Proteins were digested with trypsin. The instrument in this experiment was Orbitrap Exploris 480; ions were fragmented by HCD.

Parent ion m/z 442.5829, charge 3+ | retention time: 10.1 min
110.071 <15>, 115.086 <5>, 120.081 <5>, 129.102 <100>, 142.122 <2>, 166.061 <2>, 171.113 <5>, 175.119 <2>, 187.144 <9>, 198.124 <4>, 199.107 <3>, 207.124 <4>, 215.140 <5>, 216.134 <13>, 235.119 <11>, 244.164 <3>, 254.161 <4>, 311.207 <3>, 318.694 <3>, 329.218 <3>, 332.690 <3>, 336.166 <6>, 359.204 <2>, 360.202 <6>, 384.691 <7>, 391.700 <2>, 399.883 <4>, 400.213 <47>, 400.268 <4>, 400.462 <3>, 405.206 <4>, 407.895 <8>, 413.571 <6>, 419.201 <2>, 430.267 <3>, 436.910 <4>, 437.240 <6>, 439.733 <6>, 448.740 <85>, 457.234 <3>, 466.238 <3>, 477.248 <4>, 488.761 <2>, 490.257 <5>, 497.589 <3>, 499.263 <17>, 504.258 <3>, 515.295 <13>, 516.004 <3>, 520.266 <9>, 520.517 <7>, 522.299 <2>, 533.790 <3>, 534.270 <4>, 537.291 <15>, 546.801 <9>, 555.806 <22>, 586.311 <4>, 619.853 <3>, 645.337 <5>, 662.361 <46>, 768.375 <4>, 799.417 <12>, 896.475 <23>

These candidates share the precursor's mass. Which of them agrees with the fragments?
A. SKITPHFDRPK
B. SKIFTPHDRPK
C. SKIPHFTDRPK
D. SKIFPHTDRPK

Selected: A, SKITPHFDRPK. For the b and y ions, the match counts are 15 for A, 8 for B, 8 for C and 8 for D.

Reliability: 90%
Other possibilities: SKITPHFDKPR, probability 5%
Identified fragments for the leading candidate: 110.071 -> Imm-H, 120.081 -> Imm-F, 129.102 -> y1-H2O, 187.144 -> internal IT-CO, 198.124 -> b2-H2O, 199.107 -> b2-NH3, 207.124 -> b4-NH3(2+), 215.140 -> internal IT, 216.134 -> b2, 235.119 -> internal PH, 244.164 -> y2, 254.161 -> internal RP, 311.207 -> b3-H2O, 329.218 -> b3, 332.690 -> b6(2+), 336.166 -> internal TPH, 391.700 -> y6-NH3(2+), 400.213 -> y6(2+), 400.268 -> y3, 413.571 -> y10(3+), 419.201 -> internal FDR, 430.267 -> b4, 436.910 -> precursor-NH3(3+), 437.240 -> precursor-NH3(3+)+i, 439.733 -> y7-H2O(2+), 448.740 -> y7(2+), 490.257 -> y8-H2O(2+), 499.263 -> y8(2+), 515.295 -> y4, 546.801 -> y9-H2O(2+), 555.806 -> y9(2+), 619.853 -> y10(2+), 645.337 -> y5-NH3, 662.361 -> y5, 799.417 -> y6, 896.475 -> y7